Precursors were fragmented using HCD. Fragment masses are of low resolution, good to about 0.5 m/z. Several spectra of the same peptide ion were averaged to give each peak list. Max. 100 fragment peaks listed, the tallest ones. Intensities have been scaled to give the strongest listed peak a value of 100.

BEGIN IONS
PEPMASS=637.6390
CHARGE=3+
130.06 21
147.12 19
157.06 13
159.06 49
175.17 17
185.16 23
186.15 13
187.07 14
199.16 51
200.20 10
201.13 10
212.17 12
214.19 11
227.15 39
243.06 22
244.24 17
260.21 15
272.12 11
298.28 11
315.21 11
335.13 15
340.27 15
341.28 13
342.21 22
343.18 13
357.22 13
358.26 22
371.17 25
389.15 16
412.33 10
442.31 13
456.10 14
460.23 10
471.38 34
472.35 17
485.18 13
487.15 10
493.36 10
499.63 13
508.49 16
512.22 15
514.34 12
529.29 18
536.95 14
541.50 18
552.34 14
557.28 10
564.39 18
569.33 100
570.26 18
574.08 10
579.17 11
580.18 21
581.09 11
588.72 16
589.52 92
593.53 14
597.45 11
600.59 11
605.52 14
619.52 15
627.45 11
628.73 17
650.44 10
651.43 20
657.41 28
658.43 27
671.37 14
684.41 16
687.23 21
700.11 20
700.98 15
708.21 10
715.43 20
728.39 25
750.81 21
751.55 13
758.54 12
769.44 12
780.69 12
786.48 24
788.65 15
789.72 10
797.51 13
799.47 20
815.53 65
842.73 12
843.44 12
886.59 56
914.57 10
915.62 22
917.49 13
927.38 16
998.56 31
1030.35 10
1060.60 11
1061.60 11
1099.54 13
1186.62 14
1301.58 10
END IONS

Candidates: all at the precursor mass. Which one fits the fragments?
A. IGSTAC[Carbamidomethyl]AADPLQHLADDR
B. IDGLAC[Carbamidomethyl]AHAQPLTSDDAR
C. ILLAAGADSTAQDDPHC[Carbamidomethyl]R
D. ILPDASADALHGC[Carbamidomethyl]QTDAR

C. The b and y ion matches total 2 for A, 5 for B, 23 for C and 12 for D.

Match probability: 99%
Peak annotations:
175.17 y1
335.13 y2
569.33 y4
684.41 y5
799.47 y6
927.38 y7
998.56 y8
1099.54 y9
1186.62 y10
1301.58 y11
651.43 y11++
715.43 y13++
750.81 y14++
786.48 y15++
227.15 b2
340.27 b3
552.34 y4-NH3
199.16 a2
570.26 y4 13C